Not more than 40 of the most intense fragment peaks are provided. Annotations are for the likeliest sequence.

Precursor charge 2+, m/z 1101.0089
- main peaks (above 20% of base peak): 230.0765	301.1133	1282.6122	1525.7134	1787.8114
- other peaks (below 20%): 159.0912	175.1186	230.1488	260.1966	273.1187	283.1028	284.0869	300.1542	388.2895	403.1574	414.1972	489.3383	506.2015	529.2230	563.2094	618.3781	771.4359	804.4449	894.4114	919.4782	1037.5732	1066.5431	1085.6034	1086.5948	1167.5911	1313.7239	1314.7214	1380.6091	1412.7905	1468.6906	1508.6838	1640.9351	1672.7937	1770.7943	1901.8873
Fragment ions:
260.1966	y2
388.2895	y3
489.3383	y4
618.3781	y5
804.4449	y6
919.4782	y7
1066.5431	y8
1167.5911	y9
1282.6122	y10
1468.6906	y11
1525.7134	y12
1672.7937	y13
1787.8114	y14
894.4114	y14 2+
230.0765	b2
301.1133	b3
414.1972	b4
529.2230	b5
1508.6838	y12-NH3
1770.7943	y14-NH3
283.1028	b3-H2O
284.0869	b3-NH3
273.1187	a3
230.1488	TK internal
300.1542	DAI internal
403.1574	WDT internal
506.2015	DFGW internal
159.0912	imm(W)
Sequence: NDAIDFGWDTFDE[Carbamidomethyl]ETKLK
Confidence: 0.80
Lower-ranked matches: NDAIDFGWDTFDEE[Carbamidomethyl]TKLK [0.05]
Taxon: Phaeodactylum tricornutum

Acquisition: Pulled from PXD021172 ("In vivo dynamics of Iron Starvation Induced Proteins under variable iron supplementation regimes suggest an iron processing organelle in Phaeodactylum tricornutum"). Species sampled: Phaeodactylum tricornutum. The sample: material: cells. Protease: trypsin. Data acquired on Q Exactive Plus.